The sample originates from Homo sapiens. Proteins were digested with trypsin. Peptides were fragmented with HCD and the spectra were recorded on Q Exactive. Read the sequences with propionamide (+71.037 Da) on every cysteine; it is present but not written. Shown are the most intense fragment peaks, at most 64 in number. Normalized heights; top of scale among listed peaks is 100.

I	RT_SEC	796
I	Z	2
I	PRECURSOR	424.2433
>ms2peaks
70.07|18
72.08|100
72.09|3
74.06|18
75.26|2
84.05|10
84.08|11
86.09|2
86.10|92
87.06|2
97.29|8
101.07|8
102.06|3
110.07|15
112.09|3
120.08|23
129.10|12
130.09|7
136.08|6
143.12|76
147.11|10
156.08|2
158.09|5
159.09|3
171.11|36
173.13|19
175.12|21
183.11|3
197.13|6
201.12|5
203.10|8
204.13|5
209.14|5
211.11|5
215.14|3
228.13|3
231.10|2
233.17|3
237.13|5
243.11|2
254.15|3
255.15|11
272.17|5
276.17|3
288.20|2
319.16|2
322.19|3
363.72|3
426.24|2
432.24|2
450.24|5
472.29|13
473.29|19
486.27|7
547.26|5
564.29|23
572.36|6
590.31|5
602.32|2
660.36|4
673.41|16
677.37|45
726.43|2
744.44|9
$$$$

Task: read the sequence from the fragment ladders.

Taking the precursor at m/z 424.2433 with its charge of 2+, we get a neutral mass of 846.472 Da.

The y-ion series, read from the C-terminus, with a start of 19.018 (water plus a proton):
y1 175.12: +156.10 = R
y2 322.19: +147.07 = F
y3 450.24: +128.05 = Q
y4 564.29: +114.05 = N
y5 677.37: +113.08 = L/I
From: last y ion; to: whole peptide (MH+); difference: 170.11 = maybe A + V, or G + L/I; order not shown

From these steps alone: [170.11 Da]LNQFR. I and L are not distinguished.

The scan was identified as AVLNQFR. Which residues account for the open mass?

Gap 170.11 -> AV (170.106)
The whole peptide comes to 846.471 Da, against 846.472 measured.

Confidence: 98%
Fragment matches: 72.08 = imm(V), 84.05 = imm(Q-NH3), 86.10 = imm(L/I), 87.06 = imm(N), 101.07 = imm(Q), 112.09 = imm(R-NH3), 120.08 = imm(F), 143.12 = a(2), 158.09 = y(1)-NH3, 171.11 = b(2), 175.12 = y(1), 228.13 = int. LN, 243.11 = int. NQ, 322.19 = y(2), 450.24 = y(3), 547.26 = y(4)-NH3, 564.29 = y(4), 677.37 = y(5)